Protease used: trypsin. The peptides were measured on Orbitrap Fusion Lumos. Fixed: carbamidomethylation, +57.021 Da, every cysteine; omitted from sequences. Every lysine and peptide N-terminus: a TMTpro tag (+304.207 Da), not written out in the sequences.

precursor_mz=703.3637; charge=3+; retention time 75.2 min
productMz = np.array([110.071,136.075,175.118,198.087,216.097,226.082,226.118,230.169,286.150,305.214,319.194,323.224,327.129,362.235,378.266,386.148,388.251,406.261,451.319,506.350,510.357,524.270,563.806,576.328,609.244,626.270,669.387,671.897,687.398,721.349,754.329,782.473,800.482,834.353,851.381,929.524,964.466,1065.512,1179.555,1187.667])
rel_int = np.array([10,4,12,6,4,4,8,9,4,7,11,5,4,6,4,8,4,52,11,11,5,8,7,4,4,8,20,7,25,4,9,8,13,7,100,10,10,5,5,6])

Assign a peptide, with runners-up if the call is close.
TPPSLENTLPQCYQR
Posterior probability: 99%

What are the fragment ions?
y1 +R = 175.118, y4 +CYQ = 626.270, y5 +Q = 754.329, y6 +P = 851.381, y7 +L = 964.466, y8 +T = 1065.512, y9 +N = 1179.555, b1 +T = 406.261, b4 +PPS = 687.398, b5 +L = 800.482, b6 +E = 929.524, y2-NH3 = 286.150, y4-NH3 = 609.244, y6-NH3 = 834.353, b4-H2O = 669.387, b5-H2O = 782.473, a1 = 378.266, internal NT-H2O = 198.087, internal NT = 216.097, internal PQ = 226.118, internal PQC = 386.148, internal PPSLE = 524.270, imm(Y) = 136.075, cleaved tag = 305.214

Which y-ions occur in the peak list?
y1, y4, y5, y6, y7, y8 and y9.